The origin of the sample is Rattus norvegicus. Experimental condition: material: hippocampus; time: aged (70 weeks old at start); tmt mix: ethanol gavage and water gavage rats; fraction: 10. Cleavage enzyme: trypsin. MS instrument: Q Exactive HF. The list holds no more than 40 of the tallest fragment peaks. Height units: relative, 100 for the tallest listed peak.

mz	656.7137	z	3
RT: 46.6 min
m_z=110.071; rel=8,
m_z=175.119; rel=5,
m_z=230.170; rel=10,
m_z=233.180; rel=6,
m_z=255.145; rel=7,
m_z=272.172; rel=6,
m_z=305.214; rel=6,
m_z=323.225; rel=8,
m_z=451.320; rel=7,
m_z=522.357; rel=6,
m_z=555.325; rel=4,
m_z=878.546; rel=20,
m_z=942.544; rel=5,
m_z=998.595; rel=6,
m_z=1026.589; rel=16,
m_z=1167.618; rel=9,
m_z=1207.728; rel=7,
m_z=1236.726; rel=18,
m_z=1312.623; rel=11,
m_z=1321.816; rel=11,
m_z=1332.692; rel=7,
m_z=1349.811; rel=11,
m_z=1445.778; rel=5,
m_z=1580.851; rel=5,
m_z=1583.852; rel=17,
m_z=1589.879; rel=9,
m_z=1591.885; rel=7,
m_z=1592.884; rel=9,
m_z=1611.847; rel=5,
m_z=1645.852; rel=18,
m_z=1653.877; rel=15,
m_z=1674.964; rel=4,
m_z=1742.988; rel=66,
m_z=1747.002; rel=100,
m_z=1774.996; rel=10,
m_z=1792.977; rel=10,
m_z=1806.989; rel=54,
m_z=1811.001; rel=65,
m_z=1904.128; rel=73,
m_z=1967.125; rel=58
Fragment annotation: 175.12 (y1) | 272.17 (y2) | 942.54 (y8) | 1026.59 (b3) | 1236.73 (b5) | 1349.81 (b6) | 255.15 (y2-NH3) | 555.33 (y5-CH4SO) | 878.55 (y8-CH4SO) | 1167.62 (y10-CH4SO) | 998.60 (a3) | 1321.82 (a6) | 305.21 (cleaved tag)
Sequences that fit:
  (+304.21)-K(+304.21)C(+57.02)EPIIM(+15.99)TVPR	strong
Modifications: a TMTpro tag on the N-terminus, a TMTpro tag on K1, carbamidomethylation on C2 and oxidation on M7 | Elemental formula: C74[13C]14H152N18[15N]4O23S2 | Intensity explained: 17% | Cleavages seen: 5 of 10 | From protein: Coronin (Coro1c, A6J220) | Protein positions: 342-352 | Protein's organism: Rattus norvegicus | Precursor neutral mass: 1967.119 Da | Order not shown by the fragments: K1-E3, P4-I5, M7-V9